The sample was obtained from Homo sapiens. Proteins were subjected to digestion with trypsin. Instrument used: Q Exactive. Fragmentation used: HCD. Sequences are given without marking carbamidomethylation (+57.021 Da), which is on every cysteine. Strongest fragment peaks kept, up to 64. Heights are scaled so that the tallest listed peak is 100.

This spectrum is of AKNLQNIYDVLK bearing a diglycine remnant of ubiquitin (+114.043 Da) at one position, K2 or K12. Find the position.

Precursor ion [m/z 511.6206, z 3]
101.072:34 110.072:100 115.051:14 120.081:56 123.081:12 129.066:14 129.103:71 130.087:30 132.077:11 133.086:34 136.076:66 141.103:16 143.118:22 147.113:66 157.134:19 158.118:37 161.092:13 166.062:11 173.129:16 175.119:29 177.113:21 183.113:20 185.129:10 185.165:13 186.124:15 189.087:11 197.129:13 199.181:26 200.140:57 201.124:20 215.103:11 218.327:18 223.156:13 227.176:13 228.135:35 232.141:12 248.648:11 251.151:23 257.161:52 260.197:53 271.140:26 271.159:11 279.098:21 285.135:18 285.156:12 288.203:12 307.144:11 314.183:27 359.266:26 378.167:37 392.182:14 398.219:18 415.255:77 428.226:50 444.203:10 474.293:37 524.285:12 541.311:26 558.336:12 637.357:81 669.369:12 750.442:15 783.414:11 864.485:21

On the basis of y(1) at 147.113, y(2) at 260.197 and y(5) at 637.357, the site that fits is K2, not K12. The modification resides on K2; written in full, AK[+114.0429]NLQNIYDVLK.

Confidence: 99%
Assignments: 637.357 = y(5); 129.103 = y(1)-H2O; 136.076 = Imm-Y; 147.113 = y(1); 260.197 = y(2); 428.226 = b(3); 378.167 = internal YDV; 474.293 = y(4); 101.072 = Imm-Q; 130.087 = y(1)-NH3; 314.183 = b(2); 359.266 = y(3); 541.311 = b(4); 864.485 = y(7); 750.442 = y(6); 392.182 = internal IYD; 669.369 = b(5); 524.285 = b(4)-NH3; 783.414 = b(6); 271.159 = b(4)++